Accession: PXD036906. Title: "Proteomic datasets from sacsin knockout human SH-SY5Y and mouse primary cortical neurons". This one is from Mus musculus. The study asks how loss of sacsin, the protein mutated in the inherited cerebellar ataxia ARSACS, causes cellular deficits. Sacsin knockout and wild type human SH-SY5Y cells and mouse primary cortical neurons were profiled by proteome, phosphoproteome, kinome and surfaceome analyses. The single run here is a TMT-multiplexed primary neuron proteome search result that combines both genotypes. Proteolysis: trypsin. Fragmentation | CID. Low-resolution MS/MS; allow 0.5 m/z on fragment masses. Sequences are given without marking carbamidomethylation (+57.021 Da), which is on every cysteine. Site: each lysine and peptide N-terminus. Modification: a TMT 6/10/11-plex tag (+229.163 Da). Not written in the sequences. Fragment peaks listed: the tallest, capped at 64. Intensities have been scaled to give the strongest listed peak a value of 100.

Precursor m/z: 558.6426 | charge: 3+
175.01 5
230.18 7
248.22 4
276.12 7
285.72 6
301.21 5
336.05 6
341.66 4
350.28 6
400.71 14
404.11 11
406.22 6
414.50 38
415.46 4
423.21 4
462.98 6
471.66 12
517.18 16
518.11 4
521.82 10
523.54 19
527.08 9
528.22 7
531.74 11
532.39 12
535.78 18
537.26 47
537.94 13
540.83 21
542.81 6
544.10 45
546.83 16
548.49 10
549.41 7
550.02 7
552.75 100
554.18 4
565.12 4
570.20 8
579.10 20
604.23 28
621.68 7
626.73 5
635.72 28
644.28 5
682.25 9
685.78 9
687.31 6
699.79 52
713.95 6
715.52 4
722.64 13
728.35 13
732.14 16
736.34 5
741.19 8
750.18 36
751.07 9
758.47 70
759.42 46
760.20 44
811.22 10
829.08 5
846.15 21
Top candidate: ALREENQSLQTR (confidence 0.99)
Modified residues: only the fixed ones | Calculated mass: 1672.9059 Da | Share of listed intensity explained: 31% | Organism: Mus musculus | Observed mass: 1672.906 Da
Fragment ions:
y1	175.01
y2	276.12
y3	404.11
y4	517.18
y5	604.23
y6	732.14
y7	846.15
y11^2	687.31
b1	301.21
b3	570.20
b3^2	285.72
b4^2	350.28
b6^2	471.66
b7^2	535.78
b8^2	579.10
b9^2	635.72
b10^2	699.79
b11^2	750.18
b4-NH3	682.25
y4 13C	518.11